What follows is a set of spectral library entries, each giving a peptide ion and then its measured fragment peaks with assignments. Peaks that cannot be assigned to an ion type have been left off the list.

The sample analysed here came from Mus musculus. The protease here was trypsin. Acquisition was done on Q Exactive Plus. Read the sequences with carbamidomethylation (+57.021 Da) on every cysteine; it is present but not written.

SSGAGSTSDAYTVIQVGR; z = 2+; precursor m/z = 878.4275
```
157.060 : 163 "b2-18"
175.119 : 431 "y1"
214.082 : 519 "b3-18"
232.092 : 500 "b3"
232.140 : 565 "y2"
331.210 : 328 "y3"
342.139 : 180 "b5-18"
459.267 : 819 "y4"
477.268 : 210 "int YTVI"
572.352 : 776 "y5"
671.417 : 495 "y6"
772.464 : 876 "y7"
935.526 : 931 "y8"
1006.562 : 643 "y9"
1121.595 : 510 "y10"
1208.628 : 999 "y11"
1309.655 : 619 "y12"
1396.720 : 462 "y13"
1453.737 : 500 "y14"
```
Certainty: 0.99

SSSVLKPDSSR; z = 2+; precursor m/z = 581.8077
```
84.081 : 77 "Imm-K-17"
86.097 : 179 "Imm-L/I"
175.071 : 48 "b2"
175.119 : 182 "y1"
242.186 : 154 "int LK"
244.093 : 311 "b3-18"
262.103 : 65 "b3"
333.176 : 72 "a4"
343.160 : 294 "b4-18"
349.183 : 318 "y3"
361.171 : 158 "b4"
474.253 : 66 "b5"
561.261 : 999 "y5"
689.353 : 423 "y6"
802.446 : 359 "y7"
```
Certainty: 0.99

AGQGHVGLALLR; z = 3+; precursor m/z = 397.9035
```
84.045 : 163 "Imm-Q-17"
86.097 : 681 "Imm-L/I"
101.071 : 391 "a2"
110.071 : 279 "Imm-H"
129.066 : 327 "b2"
158.092 : 69 "y1-17"
167.092 : 107 "int GH-28"
175.119 : 493 "y1"
186.087 : 82 "int GQ"
195.087 : 270 "int GH"
209.139 : 82 "int HV-28"
237.133 : 71 "int HV"
271.176 : 39 "y2-17"
288.202 : 188 "y2"
294.155 : 86 "int GHV"
323.146 : 101 "int QGH"
380.165 : 164 "int GQGH"
401.286 : 236 "y3"
439.784 : 68 "y8^2+"
472.321 : 334 "y4"
523.811 : 39 "y10-17^2+"
560.831 : 91 "y11^2+"
585.409 : 102 "y5"
642.428 : 999 "y6"
720.379 : 80 "b8"
741.496 : 565 "y7"
878.559 : 37 "y8"
935.573 : 80 "y9"
```
Certainty: 0.99